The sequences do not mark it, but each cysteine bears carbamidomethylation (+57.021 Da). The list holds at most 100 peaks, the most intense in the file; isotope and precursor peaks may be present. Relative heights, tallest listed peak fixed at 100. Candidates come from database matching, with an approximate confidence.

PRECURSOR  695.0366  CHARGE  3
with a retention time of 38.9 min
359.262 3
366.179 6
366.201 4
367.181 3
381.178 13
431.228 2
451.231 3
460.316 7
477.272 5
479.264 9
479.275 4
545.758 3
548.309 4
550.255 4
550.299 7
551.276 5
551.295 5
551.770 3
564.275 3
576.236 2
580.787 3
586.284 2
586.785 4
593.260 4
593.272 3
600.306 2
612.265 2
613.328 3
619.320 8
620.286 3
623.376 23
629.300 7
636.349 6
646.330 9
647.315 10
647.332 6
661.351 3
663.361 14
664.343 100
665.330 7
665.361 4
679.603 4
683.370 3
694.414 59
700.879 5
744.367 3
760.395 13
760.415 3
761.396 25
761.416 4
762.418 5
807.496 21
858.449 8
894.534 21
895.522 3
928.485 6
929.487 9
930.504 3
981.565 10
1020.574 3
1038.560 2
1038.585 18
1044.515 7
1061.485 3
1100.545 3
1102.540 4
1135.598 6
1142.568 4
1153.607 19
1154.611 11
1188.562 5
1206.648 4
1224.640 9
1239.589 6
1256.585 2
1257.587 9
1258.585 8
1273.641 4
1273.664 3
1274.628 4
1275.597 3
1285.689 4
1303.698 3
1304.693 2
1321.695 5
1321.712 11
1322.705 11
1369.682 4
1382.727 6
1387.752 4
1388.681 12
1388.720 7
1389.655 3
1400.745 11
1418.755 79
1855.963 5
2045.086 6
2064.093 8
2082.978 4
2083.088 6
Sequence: VQ[+0.9840]HIANPPADGSSIAYTLVK as its M+1 isotope (90%)
Molecular formula: C93H148N24O30
Calculated monoisotopic mass: 2081.0793 Da
Precursor neutral mass: 2082.088 Da (M+1 peak)
Residues whose order the peaks leave open: V1-H3, L18-K20
Annotation:
- 359.262: y(3)
- 366.179: b(3)
- 367.181: b(3) M+1
- 381.178: int(PPAD)
- 451.231: int(Q[+0.9840]HIA)
- 460.316: y(4)
- 477.272: int(YTLV)
- 479.264: b(4)
- 550.299: b(5)
- 551.276: b(11)^2+
- 586.284: b(12)-NH3^2+
- 586.785: b(12)-NH3^2+ M+1
- 623.376: y(5)
- 629.300: b(13)-H2O^2+
- 636.349: a(6)
- 646.330: b(6)-H2O
- 647.315: b(6)-NH3
- 647.332: b(6)-H2O M+1
- 661.351: y(13)^2+
- 664.343: b(6)
- 700.879: y(14)-H2O^2+
- 744.367: b(7)-NH3
- 761.396: b(7)
- 807.496: y(7)
- 858.449: b(8)
- 894.534: y(8)
- 929.487: b(9)
- 981.565: y(9)
- 1020.574: y(10)-H2O
- 1038.585: y(10)
- 1044.515: b(10)
- 1135.598: y(11)-H2O
- 1153.607: y(11)
- 1154.611: y(11) M+1
- 1188.562: b(12)
- 1206.648: y(12)-H2O
- 1224.640: y(12)
- 1257.587: b(13)-H2O
- 1258.585: b(13)-H2O M+1
- 1275.597: b(13)
- 1303.698: y(13)-H2O
- 1304.693: y(13)-H2O M+1
- 1321.695: y(13)
- 1322.705: y(13) M+1
- 1388.681: b(14)
- 1400.745: y(14)-H2O
- 1418.755: y(14)

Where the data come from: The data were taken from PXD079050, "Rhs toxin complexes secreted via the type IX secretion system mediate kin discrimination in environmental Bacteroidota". The analysed material came from Chryseobacterium nematophagum. Experimental condition: material: culture supernatant (secreted proteins); genotype: wild type; time: overnight culture; extract: TCA precipitation. Enzyme: trypsin. Recorded on timsTOF HT.